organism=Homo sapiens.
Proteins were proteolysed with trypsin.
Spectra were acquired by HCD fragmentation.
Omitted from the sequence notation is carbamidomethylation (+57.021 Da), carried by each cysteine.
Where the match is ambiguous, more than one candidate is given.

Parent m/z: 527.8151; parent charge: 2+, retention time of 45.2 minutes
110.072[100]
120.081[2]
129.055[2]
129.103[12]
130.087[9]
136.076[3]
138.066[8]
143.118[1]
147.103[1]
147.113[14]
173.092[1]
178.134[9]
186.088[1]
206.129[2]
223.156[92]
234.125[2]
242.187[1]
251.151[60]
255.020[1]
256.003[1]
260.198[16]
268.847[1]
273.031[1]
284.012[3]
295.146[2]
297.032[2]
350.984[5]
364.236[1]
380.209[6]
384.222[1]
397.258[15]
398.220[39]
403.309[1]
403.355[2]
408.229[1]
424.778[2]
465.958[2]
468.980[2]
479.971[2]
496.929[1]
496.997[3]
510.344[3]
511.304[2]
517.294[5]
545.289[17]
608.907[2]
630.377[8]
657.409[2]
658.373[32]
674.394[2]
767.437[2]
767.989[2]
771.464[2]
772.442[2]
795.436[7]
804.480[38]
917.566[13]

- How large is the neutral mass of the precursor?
  Subtract 1.00728 from the m/z and multiply the result by 2: 1053.616 Da.

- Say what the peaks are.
  110.07 -> immonium H; 120.08 -> immonium F; 129.10 -> y1-18; 130.09 -> y1-17; 147.11 -> y1; 223.16 -> a2; 242.19 -> y2-18; 251.15 -> b2; 260.20 -> y2; 295.15 -> internal FF; 364.24 -> internal LHI; 380.21 -> b3-18; 397.26 -> y3; 398.22 -> b3; 408.23 -> internal IFF; 510.34 -> y4; 511.30 -> internal FLHI; 517.29 -> a4; 545.29 -> b4; 630.38 -> a5; 657.41 -> y5; 658.37 -> b5; 767.44 -> a6; 795.44 -> b6; 804.48 -> y6; 917.57 -> y7

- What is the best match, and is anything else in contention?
  HIFFLHIK - 0.99

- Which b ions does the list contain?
  b2, b3, b4, b5 and b6.

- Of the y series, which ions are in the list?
  y1, y2, y3, y4, y5, y6 and y7.

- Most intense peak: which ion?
  That peak, m/z 110.072, is immonium H: the immonium ion of histidine.

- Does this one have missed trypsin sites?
  None present.